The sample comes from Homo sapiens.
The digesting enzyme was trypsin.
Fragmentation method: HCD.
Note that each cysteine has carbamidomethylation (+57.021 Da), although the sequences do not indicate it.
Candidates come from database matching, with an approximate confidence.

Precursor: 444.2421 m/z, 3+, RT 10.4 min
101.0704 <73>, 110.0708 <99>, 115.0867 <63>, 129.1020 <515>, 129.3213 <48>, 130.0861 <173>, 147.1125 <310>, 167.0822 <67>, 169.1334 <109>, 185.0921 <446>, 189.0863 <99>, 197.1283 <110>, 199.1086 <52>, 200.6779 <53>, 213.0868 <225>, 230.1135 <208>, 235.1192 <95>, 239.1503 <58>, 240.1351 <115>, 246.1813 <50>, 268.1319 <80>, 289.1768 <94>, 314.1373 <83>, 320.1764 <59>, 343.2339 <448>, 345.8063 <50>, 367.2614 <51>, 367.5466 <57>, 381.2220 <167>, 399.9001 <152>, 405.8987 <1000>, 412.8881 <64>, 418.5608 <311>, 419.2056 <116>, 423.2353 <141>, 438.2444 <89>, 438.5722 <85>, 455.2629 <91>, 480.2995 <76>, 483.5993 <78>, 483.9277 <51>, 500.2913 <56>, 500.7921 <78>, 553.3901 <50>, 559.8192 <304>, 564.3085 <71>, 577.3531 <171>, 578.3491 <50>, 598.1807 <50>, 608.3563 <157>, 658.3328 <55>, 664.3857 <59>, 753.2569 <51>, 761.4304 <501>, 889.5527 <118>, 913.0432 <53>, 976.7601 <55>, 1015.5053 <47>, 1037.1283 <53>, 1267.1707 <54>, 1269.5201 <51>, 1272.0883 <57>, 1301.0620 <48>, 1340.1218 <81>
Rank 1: DPTQKPSPHPVK (prob. 99%)
PTMs: none
Chemical formula: C59H95N17O18
Error: +0.3 ppm
Share of listed intensity explained: 70%
Protein match: Rab11 family-interacting protein 5 (RAB11FIP5, Q9BXF6)
Protein positions: 517-528
Organism: Homo sapiens
Neutral mass: 1329.704 Da
Labelled peaks:
101.0704 <73> (Q immonium), 110.0708 <99> (H immonium), 115.0867 <63> (?), 129.1020 <515> (y1-H2O), 129.3213 <48> (?), 130.0861 <173> (y1-NH3), 147.1125 <310> (y1), 167.0822 <67> (?), 169.1334 <109> (PV-CO internal), 185.0921 <446> (a2), 189.0863 <99> (?), 197.1283 <110> (PV internal), 199.1086 <52> (PT internal), 200.6779 <53> (?), 213.0868 <225> (b2), 230.1135 <208> (TQ internal), 235.1192 <95> (PH internal), 239.1503 <58> (?), 240.1351 <115> (?), 246.1813 <50> (y2), 268.1319 <80> (?), 289.1768 <94> (y5 2+), 314.1373 <83> (b3), 320.1764 <59> (?), 343.2339 <448> (y3), 345.8063 <50> (?), 367.2614 <51> (?), 367.5466 <57> (?), 381.2220 <167> (y7 2+), 399.9001 <152> (?), 405.8987 <1000> (y11 3+), 412.8881 <64> (?), 418.5608 <311> (?), 419.2056 <116> (PSPH internal), 423.2353 <141> (?), 438.2444 <89> (prec-H2O 3+), 438.5722 <85> (prec-NH3 3+), 455.2629 <91> (PTQK internal), 480.2995 <76> (y4), 483.5993 <78> (?), 483.9277 <51> (?), 500.2913 <56> (y9-H2O 2+), 500.7921 <78> (y9-NH3 2+), 553.3901 <50> (?), 559.8192 <304> (y10 2+), 564.3085 <71> (?), 577.3531 <171> (y5), 578.3491 <50> (?), 598.1807 <50> (?), 608.3563 <157> (y11 2+), 658.3328 <55> (?), 664.3857 <59> (y6), 753.2569 <51> (?), 761.4304 <501> (y7), 889.5527 <118> (?), 913.0432 <53> (?), 976.7601 <55> (?), 1015.5053 <47> (?), 1037.1283 <53> (?), 1267.1707 <54> (?), 1269.5201 <51> (?), 1272.0883 <57> (?), 1301.0620 <48> (?), 1340.1218 <81> (?)